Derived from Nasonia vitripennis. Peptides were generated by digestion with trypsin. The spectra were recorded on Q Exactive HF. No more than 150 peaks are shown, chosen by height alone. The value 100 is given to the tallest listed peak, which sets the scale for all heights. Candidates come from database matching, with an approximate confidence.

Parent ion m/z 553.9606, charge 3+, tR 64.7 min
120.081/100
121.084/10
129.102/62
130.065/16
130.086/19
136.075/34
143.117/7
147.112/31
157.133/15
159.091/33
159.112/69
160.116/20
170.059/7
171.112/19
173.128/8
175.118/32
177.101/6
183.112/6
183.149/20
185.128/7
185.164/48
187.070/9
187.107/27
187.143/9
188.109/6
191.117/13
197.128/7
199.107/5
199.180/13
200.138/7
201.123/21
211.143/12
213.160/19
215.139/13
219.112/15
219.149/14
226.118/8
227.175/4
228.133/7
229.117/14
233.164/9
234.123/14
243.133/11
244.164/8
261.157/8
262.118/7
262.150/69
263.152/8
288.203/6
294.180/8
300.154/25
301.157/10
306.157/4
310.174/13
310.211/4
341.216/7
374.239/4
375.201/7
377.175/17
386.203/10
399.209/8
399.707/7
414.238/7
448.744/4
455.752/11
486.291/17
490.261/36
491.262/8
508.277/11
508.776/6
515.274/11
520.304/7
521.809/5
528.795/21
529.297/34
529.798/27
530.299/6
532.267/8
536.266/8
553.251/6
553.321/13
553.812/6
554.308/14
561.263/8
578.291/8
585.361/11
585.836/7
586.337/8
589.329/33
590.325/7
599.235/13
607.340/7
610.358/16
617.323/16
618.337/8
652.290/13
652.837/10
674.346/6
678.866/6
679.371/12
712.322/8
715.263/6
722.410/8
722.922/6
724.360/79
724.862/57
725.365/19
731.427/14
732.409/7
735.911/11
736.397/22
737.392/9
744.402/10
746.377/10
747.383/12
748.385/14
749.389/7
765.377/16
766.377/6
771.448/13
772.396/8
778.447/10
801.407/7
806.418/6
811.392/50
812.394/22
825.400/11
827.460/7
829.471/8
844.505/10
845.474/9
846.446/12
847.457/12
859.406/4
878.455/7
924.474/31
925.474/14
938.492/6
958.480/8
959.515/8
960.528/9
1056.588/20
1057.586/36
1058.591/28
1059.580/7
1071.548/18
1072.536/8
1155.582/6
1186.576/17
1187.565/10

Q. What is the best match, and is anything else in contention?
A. {"IVPRDDDIFVLDSR": "99%"}

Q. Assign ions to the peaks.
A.
120.081 F immonium
121.084 F immonium isotope
175.118 y1
185.164 a2
213.160 b2
262.150 y2
263.152 y2 isotope
310.211 b3
377.175 y3
490.261 y4
491.262 y4 isotope
589.329 y5
712.322 int(PRDDDI)
724.360 y12^2+
724.862 y12^2+ isotope
725.365 y12^2+ 2nd isotope
736.397 y6
765.377 y13-NH3^2+
811.392 b7
812.394 b7 isotope
924.474 b8
925.474 b8 isotope
1071.548 b9
Looks chimeric with: KAELPAPALSVVPLEK (3+, m/z 554.67): y1 147.112, b2 200.138, y4 486.291, y5 585.361, b6 610.358, b8 778.447